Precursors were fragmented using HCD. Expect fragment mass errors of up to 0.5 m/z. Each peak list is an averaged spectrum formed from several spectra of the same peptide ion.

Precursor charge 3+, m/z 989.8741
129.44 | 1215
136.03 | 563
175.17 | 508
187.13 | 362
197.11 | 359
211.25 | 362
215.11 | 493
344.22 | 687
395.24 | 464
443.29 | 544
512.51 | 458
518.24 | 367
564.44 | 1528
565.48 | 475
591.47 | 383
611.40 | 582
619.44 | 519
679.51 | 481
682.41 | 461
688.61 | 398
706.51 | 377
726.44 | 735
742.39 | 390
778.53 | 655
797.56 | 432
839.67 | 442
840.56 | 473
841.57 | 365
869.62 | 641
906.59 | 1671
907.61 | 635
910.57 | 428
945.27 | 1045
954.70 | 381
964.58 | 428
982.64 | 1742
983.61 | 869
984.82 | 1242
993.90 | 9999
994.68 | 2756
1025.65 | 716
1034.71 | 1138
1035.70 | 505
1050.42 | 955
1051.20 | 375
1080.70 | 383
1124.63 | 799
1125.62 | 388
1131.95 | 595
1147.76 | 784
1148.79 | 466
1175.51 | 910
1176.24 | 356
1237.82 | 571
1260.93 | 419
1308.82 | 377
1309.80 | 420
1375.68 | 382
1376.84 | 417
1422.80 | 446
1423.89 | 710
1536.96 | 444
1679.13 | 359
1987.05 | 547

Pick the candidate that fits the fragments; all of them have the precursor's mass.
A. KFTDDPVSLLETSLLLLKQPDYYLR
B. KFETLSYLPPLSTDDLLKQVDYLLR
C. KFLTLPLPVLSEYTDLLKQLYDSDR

Choice B, KFETLSYLPPLSTDDLLKQVDYLLR.

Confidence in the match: very high, 99%
Peak assignments: 993.90 (y17++), 982.64 (b8), 906.59 (y7), 564.44 (y4), 984.82 (y17-H2O++), 1034.71 (y8), 945.27 (y16++), 1050.42 (y18++), 1175.51 (y20++), 983.61 (b8 isotope), 1147.76 (y9), 778.53 (y6), 869.62 (b7), 907.61 (y7 isotope), 1131.95 (y19++), 136.03 (Y immonium), 619.44 (b5), 175.17 (y1), 1035.70 (y8 isotope), 679.51 (y5), 565.48 (y4 isotope), 1148.79 (y9 isotope), 964.58 (b8-H2O), 1260.93 (y10), 1376.84 (b12), 591.47 (a5), 706.51 (b6)